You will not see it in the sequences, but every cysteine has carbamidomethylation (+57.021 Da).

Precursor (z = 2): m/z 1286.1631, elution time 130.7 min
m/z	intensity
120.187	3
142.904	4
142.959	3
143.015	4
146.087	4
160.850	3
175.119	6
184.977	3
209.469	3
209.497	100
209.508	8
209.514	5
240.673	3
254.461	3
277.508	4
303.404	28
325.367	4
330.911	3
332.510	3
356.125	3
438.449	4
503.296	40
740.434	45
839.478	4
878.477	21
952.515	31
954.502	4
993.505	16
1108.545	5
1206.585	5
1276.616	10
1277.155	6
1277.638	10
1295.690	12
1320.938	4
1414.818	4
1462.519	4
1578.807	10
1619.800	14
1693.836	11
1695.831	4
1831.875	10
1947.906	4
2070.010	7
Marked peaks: y1 175.119, y4 503.296, y7 878.477, y8 993.505, y11 1276.616, y14 1619.800, y16 1831.875, b6 740.434, b8 952.515, b11 1295.690, b14 1578.807, b15 1693.836, parent-18^2 1277.155, parent-17^2 1277.638
Assignment: ILELRDPDTLEAPDDFIDTINR [90%]
Molecular formula: C112H179N29O40; Monoisotopic mass: 2570.2864 Da; Precursor mass error: +9.8 ppm; Intensity explained: 50%; Bonds covered: 7 of 21; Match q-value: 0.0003; Protein match: Probable cytochrome P450 12a4, mitochondrial (Cyp12a4, Q9VE00); Taxon: Drosophila melanogaster; Measured neutral mass: 2570.312 Da; Order not shown by the fragments: I1-D6, P7-D8, T9-E11, A12-D14, F16-D18, T19-N21

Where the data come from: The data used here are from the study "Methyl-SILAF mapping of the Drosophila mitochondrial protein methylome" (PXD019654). The sample was taken from Drosophila melanogaster. Digestion protease: trypsin. The spectra were recorded with HCD fragmentation.